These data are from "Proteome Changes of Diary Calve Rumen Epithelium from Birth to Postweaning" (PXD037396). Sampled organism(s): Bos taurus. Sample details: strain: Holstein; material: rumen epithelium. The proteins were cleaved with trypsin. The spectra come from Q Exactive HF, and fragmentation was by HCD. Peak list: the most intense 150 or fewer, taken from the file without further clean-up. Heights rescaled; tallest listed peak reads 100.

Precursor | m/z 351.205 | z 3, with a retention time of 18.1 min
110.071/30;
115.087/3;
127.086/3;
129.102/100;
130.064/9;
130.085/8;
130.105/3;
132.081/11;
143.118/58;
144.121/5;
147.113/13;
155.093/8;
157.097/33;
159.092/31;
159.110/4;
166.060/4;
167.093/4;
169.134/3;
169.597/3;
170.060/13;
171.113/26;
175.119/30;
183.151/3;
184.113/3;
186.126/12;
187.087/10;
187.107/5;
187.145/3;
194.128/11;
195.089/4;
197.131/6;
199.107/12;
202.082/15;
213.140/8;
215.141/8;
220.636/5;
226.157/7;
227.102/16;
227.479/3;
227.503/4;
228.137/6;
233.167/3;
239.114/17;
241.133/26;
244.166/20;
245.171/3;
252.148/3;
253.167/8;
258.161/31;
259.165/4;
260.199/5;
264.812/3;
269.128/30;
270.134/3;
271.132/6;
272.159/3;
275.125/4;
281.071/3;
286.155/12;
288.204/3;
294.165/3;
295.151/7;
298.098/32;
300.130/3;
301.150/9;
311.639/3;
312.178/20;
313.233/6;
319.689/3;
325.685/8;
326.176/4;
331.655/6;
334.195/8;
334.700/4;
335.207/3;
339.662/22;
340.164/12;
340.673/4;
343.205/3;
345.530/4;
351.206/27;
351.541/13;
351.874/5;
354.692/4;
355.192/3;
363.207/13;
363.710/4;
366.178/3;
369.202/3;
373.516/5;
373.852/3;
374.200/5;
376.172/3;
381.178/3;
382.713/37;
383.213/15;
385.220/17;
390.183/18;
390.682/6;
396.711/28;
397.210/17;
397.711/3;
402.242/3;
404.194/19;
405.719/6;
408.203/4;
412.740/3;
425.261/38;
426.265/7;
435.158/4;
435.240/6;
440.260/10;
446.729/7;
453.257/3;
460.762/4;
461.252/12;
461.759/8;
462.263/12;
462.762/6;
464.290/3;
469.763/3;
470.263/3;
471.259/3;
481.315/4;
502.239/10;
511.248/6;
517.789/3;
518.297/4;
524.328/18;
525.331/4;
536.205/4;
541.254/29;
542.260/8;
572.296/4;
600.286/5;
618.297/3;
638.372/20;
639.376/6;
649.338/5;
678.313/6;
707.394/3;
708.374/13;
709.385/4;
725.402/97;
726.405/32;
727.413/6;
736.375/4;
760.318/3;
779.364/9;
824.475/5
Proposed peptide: GVAVSNVIHR, 0.99
Molecular formula: C45H78N16O13
Theoretical neutral mass: 1050.5934 Da
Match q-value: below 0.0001
From protein: Serpin B5 (SERPINB5, A0A3Q1NF64)
Taxon: Bos taurus
Fragment annotation: 175.119 [y1], 312.178 [y2], 425.261 [y3], 524.328 [y4], 638.372 [y5], 319.689 [y5++], 725.402 [y6], 363.207 [y6++], 824.475 [y7], 412.740 [y7++], 157.097 [b2], 228.137 [b3], 294.165 [y2-H2O], 295.151 [y2-NH3], 707.394 [y6-H2O], 708.374 [y6-NH3], 354.692 [y6-NH3++], 511.248 [b6-NH3], 129.102 [a2], 345.530 [p-NH3+++], 351.206 [p+++], 301.150 [int VSN], 110.071 [immonium H], 130.105 [a2 iso1], 351.541 [p+++ iso1], 351.874 [p+++ iso2], 355.192 [y6-NH3++ iso1], 363.710 [y6++ iso1], 426.265 [y3 iso1], 525.331 [y4 iso1], 639.376 [y5 iso1], 726.405 [y6 iso1], 727.413 [y6 iso2]